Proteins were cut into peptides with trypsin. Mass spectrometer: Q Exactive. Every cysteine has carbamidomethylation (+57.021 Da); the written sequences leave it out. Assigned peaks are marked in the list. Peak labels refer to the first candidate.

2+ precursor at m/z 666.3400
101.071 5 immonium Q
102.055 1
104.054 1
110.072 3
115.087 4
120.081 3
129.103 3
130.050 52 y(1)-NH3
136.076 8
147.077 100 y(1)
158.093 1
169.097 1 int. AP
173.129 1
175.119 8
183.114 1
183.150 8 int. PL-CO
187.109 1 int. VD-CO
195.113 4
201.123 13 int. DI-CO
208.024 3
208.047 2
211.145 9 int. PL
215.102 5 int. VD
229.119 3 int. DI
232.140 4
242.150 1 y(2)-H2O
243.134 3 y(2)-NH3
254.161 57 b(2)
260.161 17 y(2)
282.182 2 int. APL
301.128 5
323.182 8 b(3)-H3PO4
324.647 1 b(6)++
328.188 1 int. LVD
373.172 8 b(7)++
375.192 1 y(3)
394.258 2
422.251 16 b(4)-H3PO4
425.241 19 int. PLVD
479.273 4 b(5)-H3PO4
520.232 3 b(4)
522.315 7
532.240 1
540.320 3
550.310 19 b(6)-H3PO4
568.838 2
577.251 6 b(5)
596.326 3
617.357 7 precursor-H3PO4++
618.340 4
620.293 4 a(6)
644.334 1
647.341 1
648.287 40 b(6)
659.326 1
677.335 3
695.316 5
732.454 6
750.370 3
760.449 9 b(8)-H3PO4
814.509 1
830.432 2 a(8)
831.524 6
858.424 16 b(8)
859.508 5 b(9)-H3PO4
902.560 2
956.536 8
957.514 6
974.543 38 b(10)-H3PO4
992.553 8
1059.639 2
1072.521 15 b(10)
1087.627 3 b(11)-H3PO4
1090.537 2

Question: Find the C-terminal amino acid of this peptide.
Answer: Glutamine, written Q.

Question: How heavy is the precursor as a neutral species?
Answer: 1330.665 Da, obtained as 2 × (m/z − 1.00728).

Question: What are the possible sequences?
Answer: RPS[+79.9663]VGAPLVDIQ 99%